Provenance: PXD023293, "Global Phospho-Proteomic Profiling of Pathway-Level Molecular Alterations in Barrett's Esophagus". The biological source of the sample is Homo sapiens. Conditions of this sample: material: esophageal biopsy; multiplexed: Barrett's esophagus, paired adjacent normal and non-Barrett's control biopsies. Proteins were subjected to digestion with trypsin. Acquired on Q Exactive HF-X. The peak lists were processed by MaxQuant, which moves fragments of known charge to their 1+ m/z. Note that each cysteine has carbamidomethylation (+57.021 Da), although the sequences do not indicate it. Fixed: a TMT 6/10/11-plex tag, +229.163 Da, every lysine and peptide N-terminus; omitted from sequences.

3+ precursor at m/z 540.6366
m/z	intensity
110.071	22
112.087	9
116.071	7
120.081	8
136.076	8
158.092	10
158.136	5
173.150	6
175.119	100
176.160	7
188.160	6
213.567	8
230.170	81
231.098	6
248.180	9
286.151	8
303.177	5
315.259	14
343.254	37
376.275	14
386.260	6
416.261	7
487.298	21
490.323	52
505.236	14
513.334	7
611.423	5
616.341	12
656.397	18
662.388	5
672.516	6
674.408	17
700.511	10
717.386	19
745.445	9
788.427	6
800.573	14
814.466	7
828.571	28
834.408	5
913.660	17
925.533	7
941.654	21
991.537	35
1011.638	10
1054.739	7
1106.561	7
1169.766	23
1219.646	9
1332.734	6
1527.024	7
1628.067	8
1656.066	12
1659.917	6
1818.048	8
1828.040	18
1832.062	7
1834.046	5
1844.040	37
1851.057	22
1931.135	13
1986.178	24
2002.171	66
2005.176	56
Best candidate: LFPSASATEAIQR
Confidence: 0.99
Chemical formula: C69[13C]4H119N18[15N]O22
Calculated mass: 1618.8882 Da
Mass error: -0.1 ppm
Matched intensity: 41%
Backbone bonds with an ion: 11 of 12
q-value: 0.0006
Protein: NLR family member X1 (NLRX1, Q86UT6)
Position in protein: 69-81
Taxon: Homo sapiens
Precursor neutral mass: 1618.888 Da
Fragment annotation: 175.119 is y1, 303.177 is y2, 416.261 is y3, 487.298 is y4, 616.341 is y5, 717.386 is y6, 788.427 is y7, 343.254 is b1, 490.323 is b2, 674.408 is b4, 745.445 is b5, 158.092 is y1-NH3, 286.151 is y2-NH3, 656.397 is b4-H2O, 814.466 is b6-H2O, 315.259 is a1, 112.087 is R-NH3 immonium, 120.081 is F immonium, 230.170 is whole tag